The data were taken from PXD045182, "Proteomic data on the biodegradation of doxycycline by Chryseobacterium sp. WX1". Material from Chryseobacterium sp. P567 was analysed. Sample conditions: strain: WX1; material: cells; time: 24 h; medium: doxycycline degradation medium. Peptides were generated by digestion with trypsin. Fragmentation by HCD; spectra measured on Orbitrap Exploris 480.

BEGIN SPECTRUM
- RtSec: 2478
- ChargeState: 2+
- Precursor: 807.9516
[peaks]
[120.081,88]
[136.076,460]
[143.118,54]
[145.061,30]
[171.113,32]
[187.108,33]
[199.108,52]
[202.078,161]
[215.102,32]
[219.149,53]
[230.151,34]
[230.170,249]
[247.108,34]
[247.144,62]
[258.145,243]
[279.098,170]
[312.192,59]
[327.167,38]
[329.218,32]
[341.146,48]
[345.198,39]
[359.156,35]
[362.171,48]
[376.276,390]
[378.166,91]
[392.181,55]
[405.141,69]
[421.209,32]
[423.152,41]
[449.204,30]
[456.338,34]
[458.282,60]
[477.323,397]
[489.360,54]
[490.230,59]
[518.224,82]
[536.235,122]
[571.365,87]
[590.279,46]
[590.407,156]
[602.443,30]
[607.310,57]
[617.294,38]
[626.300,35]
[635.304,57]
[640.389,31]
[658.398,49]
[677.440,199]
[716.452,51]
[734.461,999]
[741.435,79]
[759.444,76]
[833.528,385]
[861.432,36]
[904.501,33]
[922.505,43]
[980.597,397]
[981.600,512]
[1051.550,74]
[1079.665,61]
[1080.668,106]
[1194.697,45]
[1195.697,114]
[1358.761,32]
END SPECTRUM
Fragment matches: 734.461 y5, 136.076 Y immonium, 477.323 y2, 980.597 y7, 376.276 y1, 833.528 y6, 230.170 whole tag, 258.145 b3, 677.440 y4, 279.098 int(YD), 590.407 y3, 536.235 b5, 378.166 int(YDV), 120.081 F immonium, 518.224 b5-H2O, 247.144 int(VF), 1079.665 y8, 635.304 b6, 607.310 a6, 392.181 int(IYD), 143.118 int(GI-CO), 219.149 int(VF-CO), 716.452 y5-H2O, 362.171 int(DVF), 1194.697 y9, 617.294 b6-H2O, 230.151 a3, 187.108 int(DV-CO), 215.102 int(DV), 171.113 int(GI), 421.209 b4, 145.061 b2, 449.204 int(GIYD)
Best match: SGIYDVFVGSLTK(+229.16)
Probability: 99%
Close rivals: none
Monoisotopic mass: 1613.8868 Da
Mass error: +1.2 ppm
Backbone bonds with an ion: 11 of 12
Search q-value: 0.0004